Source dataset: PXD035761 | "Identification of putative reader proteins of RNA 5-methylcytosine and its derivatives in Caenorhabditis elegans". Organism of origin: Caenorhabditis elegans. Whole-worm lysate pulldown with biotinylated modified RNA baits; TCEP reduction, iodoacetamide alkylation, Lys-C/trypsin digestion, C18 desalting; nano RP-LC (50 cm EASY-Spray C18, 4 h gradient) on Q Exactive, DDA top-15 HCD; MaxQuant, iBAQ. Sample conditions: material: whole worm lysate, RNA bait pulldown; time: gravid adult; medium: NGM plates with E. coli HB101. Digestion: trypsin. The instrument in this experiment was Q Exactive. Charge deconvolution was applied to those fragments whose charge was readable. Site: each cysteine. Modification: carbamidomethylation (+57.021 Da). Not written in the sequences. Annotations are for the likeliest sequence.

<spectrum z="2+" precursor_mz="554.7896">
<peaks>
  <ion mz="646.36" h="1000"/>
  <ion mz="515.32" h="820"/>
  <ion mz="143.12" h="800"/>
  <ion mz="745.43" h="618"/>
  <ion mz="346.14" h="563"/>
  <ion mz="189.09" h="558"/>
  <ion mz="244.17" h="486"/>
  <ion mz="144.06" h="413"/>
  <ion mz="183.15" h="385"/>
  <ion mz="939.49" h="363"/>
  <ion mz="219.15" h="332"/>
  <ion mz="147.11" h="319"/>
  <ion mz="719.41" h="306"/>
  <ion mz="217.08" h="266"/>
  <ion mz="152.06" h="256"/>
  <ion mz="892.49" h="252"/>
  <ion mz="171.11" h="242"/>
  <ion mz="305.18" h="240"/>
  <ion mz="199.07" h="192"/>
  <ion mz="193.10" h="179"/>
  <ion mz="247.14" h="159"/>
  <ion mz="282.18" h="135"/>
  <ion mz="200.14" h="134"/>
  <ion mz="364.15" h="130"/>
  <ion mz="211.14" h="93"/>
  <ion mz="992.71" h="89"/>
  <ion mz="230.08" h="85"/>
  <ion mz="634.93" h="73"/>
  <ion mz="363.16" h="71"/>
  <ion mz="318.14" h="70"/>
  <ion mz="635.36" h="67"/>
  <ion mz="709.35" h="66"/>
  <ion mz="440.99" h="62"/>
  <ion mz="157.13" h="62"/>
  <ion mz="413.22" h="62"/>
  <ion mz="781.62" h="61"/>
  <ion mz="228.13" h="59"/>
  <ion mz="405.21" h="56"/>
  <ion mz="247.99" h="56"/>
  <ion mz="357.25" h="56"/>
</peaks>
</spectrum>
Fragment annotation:
| m/z | ion |
|---|---|
| 147.11 | y1 +K |
| 305.18 | y3 +AS |
| 515.32 | y5 +PI |
| 646.36 | y6 +M |
| 745.43 | y7 +V |
| 892.49 | y8 +F |
| 217.08 | b2 +DT |
| 364.15 | b3 +F |
| 199.07 | b2-18 |
| 346.14 | b3-18 |
| 189.09 | a2 |
| 183.15 | internal PI-28 |
| 211.14 | internal PI |
| 219.15 | internal FV-28 |
| 247.14 | internal FV |
| 282.18 | internal PIA |
| 413.22 | internal MPIA |
Ranked matches:
1) DTFVMPIASK (0.99)
Calculated mass: 1107.5634 Da
Error: +1.1 ppm
Residues whose order the peaks leave open: D1-T2, P6-I7, A8-S9